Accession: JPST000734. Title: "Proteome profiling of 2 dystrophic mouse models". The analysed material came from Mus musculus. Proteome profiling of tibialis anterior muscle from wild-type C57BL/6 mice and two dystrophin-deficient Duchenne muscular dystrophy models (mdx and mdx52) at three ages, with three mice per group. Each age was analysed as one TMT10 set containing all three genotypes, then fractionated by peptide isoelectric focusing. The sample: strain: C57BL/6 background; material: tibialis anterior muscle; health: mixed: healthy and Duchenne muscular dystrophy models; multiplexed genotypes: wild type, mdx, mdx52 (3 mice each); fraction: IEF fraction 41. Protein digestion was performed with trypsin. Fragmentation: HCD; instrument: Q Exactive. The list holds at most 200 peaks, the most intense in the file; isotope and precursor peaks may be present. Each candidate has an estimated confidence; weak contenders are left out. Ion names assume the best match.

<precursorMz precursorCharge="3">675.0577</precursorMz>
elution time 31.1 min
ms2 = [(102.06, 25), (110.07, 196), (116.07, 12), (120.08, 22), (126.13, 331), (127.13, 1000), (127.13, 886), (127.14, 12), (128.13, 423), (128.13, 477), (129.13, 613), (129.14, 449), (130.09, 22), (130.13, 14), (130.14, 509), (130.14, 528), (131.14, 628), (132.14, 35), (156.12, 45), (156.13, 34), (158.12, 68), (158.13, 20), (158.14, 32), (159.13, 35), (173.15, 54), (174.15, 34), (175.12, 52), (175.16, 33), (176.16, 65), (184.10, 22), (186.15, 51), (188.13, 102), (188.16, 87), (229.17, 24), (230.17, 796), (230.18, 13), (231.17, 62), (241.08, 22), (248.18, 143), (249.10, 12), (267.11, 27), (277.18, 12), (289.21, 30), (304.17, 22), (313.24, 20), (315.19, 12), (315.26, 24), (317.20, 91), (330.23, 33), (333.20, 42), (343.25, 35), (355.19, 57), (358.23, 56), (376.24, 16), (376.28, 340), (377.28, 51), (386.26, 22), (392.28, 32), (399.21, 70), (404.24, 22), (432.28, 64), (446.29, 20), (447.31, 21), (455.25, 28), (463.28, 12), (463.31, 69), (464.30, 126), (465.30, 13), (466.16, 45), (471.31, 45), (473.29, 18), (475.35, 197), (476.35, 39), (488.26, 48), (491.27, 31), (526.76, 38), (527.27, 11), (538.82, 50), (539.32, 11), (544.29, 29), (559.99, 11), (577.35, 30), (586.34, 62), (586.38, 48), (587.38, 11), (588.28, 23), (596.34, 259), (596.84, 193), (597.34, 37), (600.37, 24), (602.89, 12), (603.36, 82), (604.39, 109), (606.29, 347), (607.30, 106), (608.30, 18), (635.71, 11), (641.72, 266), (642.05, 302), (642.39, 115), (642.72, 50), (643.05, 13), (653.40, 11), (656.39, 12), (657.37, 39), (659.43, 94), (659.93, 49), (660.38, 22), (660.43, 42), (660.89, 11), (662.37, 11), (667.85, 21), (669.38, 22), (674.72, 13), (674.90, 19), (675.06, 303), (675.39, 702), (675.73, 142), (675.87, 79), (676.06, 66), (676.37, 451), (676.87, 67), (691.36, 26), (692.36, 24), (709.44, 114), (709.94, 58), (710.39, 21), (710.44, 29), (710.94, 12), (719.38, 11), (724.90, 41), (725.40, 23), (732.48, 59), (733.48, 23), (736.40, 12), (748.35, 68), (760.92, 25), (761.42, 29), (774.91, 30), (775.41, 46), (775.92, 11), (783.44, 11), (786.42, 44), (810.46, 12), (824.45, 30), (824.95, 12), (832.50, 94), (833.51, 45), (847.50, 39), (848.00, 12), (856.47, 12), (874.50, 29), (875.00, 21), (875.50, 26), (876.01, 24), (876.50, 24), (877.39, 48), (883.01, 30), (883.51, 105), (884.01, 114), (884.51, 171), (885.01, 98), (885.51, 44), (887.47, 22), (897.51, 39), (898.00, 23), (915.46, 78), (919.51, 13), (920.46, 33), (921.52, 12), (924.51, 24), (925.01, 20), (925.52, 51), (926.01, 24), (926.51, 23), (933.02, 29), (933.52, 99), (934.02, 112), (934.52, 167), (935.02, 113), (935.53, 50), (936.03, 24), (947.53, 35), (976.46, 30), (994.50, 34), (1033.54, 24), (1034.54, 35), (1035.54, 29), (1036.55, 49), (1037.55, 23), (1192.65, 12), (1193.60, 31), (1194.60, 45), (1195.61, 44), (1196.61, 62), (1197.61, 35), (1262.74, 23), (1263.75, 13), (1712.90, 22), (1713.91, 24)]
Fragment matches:
y(1) +K(+229.16): 376.28
y(2) +V: 475.35
y(3) +E: 604.39
y(4) +K(+100.02): 832.50
y(5) +D: 947.53
y(7)++ +LK(+229.16): 709.44
b(1) +(+229.16)-S: 317.20
b(2) +S: 404.24
b(3) +S: 491.27
b(4) +D: 606.29
b(5) +L: 719.38
b(6)++ +K(+229.16): 538.82
b(7)++ +D: 596.34
b(8)++ +K(+100.02): 710.39
b(9)++ +E: 774.91
b(10)++ +V: 824.45
y(3)-H2O: 586.38
b(4)-H2O: 588.28
a(1): 289.21
a(2): 376.24
a(3): 463.28
parent-NH3+++: 669.38
parent+++: 675.06
immonium E: 102.06
cleaved tag: 230.17
reporter: 126.13
reporter: 127.13
reporter: 127.13
reporter: 127.14
reporter: 128.13
reporter: 128.13
reporter: 129.13
reporter: 129.14
reporter: 130.13
reporter: 130.14
reporter: 130.14
reporter: 131.14
reporter isotope: 132.14
cleaved tag isotope: 231.17
y(1) isotope: 377.28
y(2) isotope: 476.35
b(6)++ isotope: 539.32
y(3)-H2O isotope: 587.38
b(7)++ isotope: 596.84
b(7)++ 2nd isotope: 597.34
b(4) isotope: 607.30
b(4) 2nd isotope: 608.30
parent+++ isotope: 675.39
parent+++ 2nd isotope: 675.73
parent+++ 3rd isotope: 676.06
y(7)++ isotope: 709.94
y(7)++ 2nd isotope: 710.44
y(7)++ 3rd isotope: 710.94
b(9)++ isotope: 775.41
b(9)++ 2nd isotope: 775.92
b(10)++ isotope: 824.95
Sequence: (+229.16)-SSSDLK(+229.16)DK(+100.02)EVK(+229.16) (prob. 0.90)
PTMs: a TMT 6/10/11-plex tag on the N-terminus, a TMT 6/10/11-plex tag on K6, succinylation on K8 and a TMT 6/10/11-plex tag on K11 | Elemental formula: C79[13C]12H154N17[15N]3O30 | Monoisotopic mass: 2022.1453 Da | Error: +2.9 ppm | Bonds covered: 10 of 10 | Protein match: Triadin (Trdn, E9Q9K5) | Species: Mus musculus | Precursor neutral mass: 2022.151 Da